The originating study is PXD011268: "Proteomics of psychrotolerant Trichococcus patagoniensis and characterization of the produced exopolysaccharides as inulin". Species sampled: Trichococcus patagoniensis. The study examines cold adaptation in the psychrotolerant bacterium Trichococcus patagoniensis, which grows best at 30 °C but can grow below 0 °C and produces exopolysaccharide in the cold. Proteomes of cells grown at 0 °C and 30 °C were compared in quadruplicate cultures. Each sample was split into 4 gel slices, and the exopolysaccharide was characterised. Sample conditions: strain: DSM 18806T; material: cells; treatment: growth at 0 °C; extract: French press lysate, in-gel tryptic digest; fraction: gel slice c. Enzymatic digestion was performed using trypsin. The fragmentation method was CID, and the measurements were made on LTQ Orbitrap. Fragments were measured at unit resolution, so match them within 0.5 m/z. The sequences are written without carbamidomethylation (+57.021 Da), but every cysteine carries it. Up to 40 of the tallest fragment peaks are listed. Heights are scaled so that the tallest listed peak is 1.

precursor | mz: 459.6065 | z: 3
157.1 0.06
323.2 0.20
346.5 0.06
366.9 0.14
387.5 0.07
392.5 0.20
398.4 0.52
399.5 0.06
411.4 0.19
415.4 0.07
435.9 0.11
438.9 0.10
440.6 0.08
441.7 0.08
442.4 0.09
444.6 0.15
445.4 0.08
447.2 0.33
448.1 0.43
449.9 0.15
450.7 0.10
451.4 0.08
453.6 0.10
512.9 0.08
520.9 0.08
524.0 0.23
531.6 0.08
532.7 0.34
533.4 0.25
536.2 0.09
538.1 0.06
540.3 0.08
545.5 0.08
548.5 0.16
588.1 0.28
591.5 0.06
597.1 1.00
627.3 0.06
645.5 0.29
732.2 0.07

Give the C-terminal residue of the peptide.
R, arginine.

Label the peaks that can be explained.
346.5: y3 | 447.2: y4 | 548.5: y5 | 645.5: y6 | 323.2: y6^2 | 387.5: y7^2 | 532.7: y9^2 | 597.1: y10^2 | 398.4: y10^3 | 366.9: b6^2 | 415.4: b7^2

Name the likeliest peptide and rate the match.
1) AIKKYKPTTNGR, 99%

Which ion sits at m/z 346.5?
mz=346.5; ion=y3; description=the last 3 residues (NGR), charge 1+